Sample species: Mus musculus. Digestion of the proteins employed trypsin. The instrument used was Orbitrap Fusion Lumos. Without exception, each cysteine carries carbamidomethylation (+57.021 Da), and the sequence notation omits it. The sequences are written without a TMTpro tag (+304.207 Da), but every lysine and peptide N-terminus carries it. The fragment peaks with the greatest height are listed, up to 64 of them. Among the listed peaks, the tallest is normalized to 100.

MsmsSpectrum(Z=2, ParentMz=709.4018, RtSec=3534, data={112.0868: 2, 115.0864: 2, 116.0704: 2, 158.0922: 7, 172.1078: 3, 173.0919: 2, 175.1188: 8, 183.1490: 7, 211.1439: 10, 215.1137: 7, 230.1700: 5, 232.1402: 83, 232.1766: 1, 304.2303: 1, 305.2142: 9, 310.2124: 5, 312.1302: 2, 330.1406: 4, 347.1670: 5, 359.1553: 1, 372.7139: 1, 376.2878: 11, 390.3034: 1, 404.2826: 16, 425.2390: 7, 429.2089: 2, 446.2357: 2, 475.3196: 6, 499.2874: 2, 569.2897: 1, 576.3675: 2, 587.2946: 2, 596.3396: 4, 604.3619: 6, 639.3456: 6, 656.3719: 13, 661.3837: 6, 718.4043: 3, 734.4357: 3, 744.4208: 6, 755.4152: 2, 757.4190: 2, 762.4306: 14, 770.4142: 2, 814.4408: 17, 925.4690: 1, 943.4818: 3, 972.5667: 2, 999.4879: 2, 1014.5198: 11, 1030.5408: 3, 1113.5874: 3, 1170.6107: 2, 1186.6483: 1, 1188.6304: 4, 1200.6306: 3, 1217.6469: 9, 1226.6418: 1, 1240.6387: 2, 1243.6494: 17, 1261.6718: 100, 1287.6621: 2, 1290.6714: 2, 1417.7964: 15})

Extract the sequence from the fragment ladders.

Precursor record: m/z 709.4018 | charge 2+ | neutral mass 1416.789 Da.

With water plus a proton (19.018) as the starting point, the y ladder from the C-terminus reads:
y1 175.1188: +156.1010 = R
y2 232.1402: +57.0214 = G
y3 347.1670: +115.0268 = D
y4 446.2357: +99.0687 = V
y6 656.3719: +210.1362 = a gap, perhaps L/I + P
y7 757.4190: +101.0471 = T
y8 814.4408: +57.0218 = G
y9 943.4818: +129.0410 = E
y10 1014.5198: +71.0380 = A
What is left from the last y ion to MH+: 403.28 = V with the terminal +304.21

b series, read from the N-terminus, starting from a proton (1.007):
b1 404.2826: +403.2753 = V with the terminal +304.21
b2 475.3196: +71.0370 = A
b3 604.3619: +129.0423 = E
b4 661.3837: +57.0218 = G
b5 762.4306: +101.0469 = T
b7 972.5667: +210.1361 = a gap, perhaps L/I + P

The steps fix VAEGT<gap 210.1361>VDGR, where a mass stands for residues that they leave open.

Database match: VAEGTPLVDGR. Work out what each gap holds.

210.1361 = PL (calculated 210.137)
Total: 1416.790 Da calculated, 1416.789 Da from the precursor.

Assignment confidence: secure, 99%
Marked peaks:
  112.0868 immonium R-NH3
  158.0922 y1-NH3+
  175.1188 y1+
  183.1490 int. PL-CO
  211.1439 int. PL
  215.1137 y2-NH3+
  232.1402 y2+
  305.2142 whole tag
  310.2124 int. PLV
  330.1406 y3-NH3+
  347.1670 y3+
  359.1553 int. AEGT
  376.2878 a1+
  404.2826 b1+
  425.2390 int. PLVD
  429.2089 y4-NH3+
  446.2357 y4+
  475.3196 b2+
  576.3675 a3+
  604.3619 b3+
  639.3456 y6-NH3+
  656.3719 y6+
  661.3837 b4+
  734.4357 a5+
  744.4208 b5-H2O+
  757.4190 y7+
  762.4306 b5+
  814.4408 y8+
  925.4690 y9-H2O+
  943.4818 y9+
  972.5667 b7+
  1014.5198 y10+
  1417.7964 parent+